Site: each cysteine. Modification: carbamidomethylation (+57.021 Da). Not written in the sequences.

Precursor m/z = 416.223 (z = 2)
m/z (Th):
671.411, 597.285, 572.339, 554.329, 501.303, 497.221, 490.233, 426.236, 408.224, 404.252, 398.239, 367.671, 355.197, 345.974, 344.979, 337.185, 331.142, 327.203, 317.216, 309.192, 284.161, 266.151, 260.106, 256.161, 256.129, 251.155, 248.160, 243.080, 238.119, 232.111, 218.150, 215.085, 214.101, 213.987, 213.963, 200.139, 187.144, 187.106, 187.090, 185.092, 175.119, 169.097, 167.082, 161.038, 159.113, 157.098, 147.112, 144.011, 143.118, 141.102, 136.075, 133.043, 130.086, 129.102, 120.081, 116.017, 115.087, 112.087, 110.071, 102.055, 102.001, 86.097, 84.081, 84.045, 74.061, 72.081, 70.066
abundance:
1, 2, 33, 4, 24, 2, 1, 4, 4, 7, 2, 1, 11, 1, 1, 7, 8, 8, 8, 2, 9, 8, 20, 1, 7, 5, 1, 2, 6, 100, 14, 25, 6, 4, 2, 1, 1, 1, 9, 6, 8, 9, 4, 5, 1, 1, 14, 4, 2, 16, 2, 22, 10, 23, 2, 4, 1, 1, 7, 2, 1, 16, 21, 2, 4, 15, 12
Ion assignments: 147.112 is y(1), 218.150 is y(2), 317.216 is y(3), 404.252 is y(4), 501.303 is y(5), 251.155 is y(5)++, 572.339 is y(6), 671.411 is y(7), 260.106 is b(2), 331.142 is b(3), 129.102 is y(1)-H2O, 130.086 is y(1)-NH3, 200.139 is y(2)-H2O, 554.329 is y(6)-H2O, 327.203 is y(7)-H2O++, 497.221 is b(5)-H2O, 133.043 is a(1), 232.111 is a(2), 141.102 is int(AP-CO), 157.098 is int(PS-CO), 159.113 is int(SV-CO), 167.082 is int(PS-H2O), 169.097 is int(AP), 185.092 is int(PS), 187.106 is int(SV), 238.119 is int(APS-H2O), 256.129 is int(APS), 266.151 is int(PSV-H2O), 284.161 is int(PSV), 355.197 is int(VAPS), 70.066 is imm. P, 72.081 is imm. V, 84.081 is imm. K-NH3
Peptide matches:
  CVAPSVAK - 0.99
Modified residues: only the fixed ones; Formula: C35H62N10O11S; Share of listed intensity explained: 76%; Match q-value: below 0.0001; Organism: Dreissena polymorpha; Measured neutral mass: 830.431 Da

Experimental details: Species: Dreissena polymorpha. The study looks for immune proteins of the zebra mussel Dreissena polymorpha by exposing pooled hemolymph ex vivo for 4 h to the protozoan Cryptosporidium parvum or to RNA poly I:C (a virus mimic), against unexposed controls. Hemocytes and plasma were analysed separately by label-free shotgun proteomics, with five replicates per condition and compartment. Peptides were generated by digestion with trypsin. The instrument used was Q Exactive HF.